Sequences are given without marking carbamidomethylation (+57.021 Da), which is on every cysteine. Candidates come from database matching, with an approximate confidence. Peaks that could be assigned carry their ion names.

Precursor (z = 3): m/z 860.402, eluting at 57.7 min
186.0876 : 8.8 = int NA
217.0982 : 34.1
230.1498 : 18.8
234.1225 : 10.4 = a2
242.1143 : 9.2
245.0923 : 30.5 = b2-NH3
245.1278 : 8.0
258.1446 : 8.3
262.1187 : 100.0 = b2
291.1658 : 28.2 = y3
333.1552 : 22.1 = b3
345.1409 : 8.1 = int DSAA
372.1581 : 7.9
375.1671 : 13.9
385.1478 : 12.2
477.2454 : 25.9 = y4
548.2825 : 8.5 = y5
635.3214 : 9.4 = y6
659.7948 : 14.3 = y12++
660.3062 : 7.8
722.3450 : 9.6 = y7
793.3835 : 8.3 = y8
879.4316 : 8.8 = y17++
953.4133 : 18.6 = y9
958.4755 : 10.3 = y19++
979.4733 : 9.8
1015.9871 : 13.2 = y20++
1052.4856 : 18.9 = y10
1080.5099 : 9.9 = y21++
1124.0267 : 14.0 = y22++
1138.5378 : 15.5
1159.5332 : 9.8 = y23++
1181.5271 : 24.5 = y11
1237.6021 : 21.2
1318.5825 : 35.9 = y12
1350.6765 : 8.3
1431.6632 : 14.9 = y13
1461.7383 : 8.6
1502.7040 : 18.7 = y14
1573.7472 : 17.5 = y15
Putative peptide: FNASEDSAALAALHEVCASSAWGSK
Certainty: confident
Lower-ranked matches: none close
PTMs: only the fixed ones | Formula: C110H167N31O39S | Backbone bonds with an ion: 19 of 24 | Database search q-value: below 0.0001 | Source protein: 2-oxo-4-hydroxy-4-carboxy-5-ureidoimidazoline decarboxylase (uraD, A0ABY6IHA4) | Measured neutral mass: 2578.184 Da | Stretches of unproven order: F1-N2, S7-A8, A9-L10, G23-K25

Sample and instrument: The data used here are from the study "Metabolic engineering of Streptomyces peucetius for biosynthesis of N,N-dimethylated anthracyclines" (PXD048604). The sample was taken from Streptomyces peucetius subsp. caesius. Enzyme: trypsin. Data were collected with HCD fragmentation on Q Exactive HF.